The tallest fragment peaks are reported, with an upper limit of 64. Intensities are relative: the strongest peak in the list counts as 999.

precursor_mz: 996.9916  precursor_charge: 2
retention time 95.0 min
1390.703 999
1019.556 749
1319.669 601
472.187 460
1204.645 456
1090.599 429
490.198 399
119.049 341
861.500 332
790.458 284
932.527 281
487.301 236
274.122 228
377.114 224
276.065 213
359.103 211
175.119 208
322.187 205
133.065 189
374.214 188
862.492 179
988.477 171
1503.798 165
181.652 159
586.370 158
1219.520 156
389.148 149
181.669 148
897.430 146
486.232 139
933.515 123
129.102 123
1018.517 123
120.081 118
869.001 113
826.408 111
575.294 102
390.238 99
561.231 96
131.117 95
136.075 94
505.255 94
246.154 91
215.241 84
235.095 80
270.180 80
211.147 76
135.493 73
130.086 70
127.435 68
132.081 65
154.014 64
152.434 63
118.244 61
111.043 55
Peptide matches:
1. IC[Carbamidomethyl]DTIADNASAAGFVLGAAR: secure
Modified residues: carbamidomethylation on C2; Precursor mass error: -2.4 ppm; Explained intensity: 67%; Backbone bonds with an ion: 16 of 19; From protein: Probable hydratase (hsaE, I6XHH5); Species: Mycobacterium tuberculosis
Peak labels:
1390.703 999 y15
1019.556 749 y11
1319.669 601 y14
472.187 460 b4-H2O
1204.645 456 y13
1090.599 429 y12
490.198 399 b4
119.049 341 ?
861.500 332 y9
790.458 284 y8
932.527 281 y10
487.301 236 y5
274.122 228 b2
377.114 224 internal-C[Carbamidomethyl]DT
276.065 213 internal-C[Carbamidomethyl]D
359.103 211 internal-C[Carbamidomethyl]DT-H2O
175.119 208 y1
322.187 205 ?
133.065 189 ?
374.214 188 y4
862.492 179 ?
988.477 171 parent-NH3^2
1503.798 165 y16
181.652 159 ?
586.370 158 y6
1219.520 156 ?
389.148 149 b3
181.669 148 ?
897.430 146 ?
486.232 139 ?
933.515 123 ?
129.102 123 ?
1018.517 123 ?
120.081 118 imm(F)
869.001 113 ?
826.408 111 ?
575.294 102 ?
390.238 99 ?
561.231 96 ?
131.117 95 ?
136.075 94 ?
505.255 94 ?
246.154 91 y2
215.241 84 ?
235.095 80 ?
270.180 80 internal-VLG
211.147 76 ?
135.493 73 ?
130.086 70 ?
127.435 68 ?
132.081 65 ?
154.014 64 ?
152.434 63 ?
118.244 61 ?
111.043 55 ?

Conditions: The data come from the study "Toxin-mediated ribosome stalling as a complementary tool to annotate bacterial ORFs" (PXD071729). The sample was obtained from Mycobacterium tuberculosis H37Rv. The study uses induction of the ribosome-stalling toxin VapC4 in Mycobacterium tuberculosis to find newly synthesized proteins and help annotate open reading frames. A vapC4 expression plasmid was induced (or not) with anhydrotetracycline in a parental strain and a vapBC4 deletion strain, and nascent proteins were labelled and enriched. Digestion enzyme: trypsin. The mass spectrometer used for acquisition was Orbitrap Eclipse.